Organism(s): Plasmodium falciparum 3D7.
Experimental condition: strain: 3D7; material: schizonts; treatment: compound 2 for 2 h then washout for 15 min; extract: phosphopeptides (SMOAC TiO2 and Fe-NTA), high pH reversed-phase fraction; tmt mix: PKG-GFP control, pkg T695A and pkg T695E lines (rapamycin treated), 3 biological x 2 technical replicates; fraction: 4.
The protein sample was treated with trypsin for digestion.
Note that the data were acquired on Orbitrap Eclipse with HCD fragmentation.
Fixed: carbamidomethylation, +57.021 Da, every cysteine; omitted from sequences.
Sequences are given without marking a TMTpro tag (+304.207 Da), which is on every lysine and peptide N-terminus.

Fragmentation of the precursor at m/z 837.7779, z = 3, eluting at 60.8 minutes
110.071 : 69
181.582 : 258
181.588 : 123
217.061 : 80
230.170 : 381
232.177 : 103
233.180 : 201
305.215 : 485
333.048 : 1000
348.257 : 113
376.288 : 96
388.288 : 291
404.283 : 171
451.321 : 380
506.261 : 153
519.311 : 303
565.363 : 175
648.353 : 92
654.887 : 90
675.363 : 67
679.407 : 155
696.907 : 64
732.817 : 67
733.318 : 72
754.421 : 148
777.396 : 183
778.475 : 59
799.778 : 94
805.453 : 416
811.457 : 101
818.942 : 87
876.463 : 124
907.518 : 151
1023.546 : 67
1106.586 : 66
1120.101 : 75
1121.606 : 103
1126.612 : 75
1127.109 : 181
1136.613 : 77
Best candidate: VDEEVKT(+79.97)DEVNNK
Est. probability: 99%
Not ruled out: none
Chemical formula: C86[13C]21H179N20[15N]6O39P; Monoisotopic mass: 2510.3087 Da; Error: +1.3 ppm; Matched intensity: 35%; Bond coverage: 11 of 12; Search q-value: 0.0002; Precursor neutral mass: 2510.312 Da
What each peak is: y1 = 451.321; y2 = 565.363; y3 = 679.407; y4 = 778.475; y5 = 907.518; b1 = 404.283; b2 = 519.311; b3 = 648.353; b4 = 777.396; b5 = 876.463; b6²⁺ = 654.887; a1 = 376.288; cleaved tag = 305.215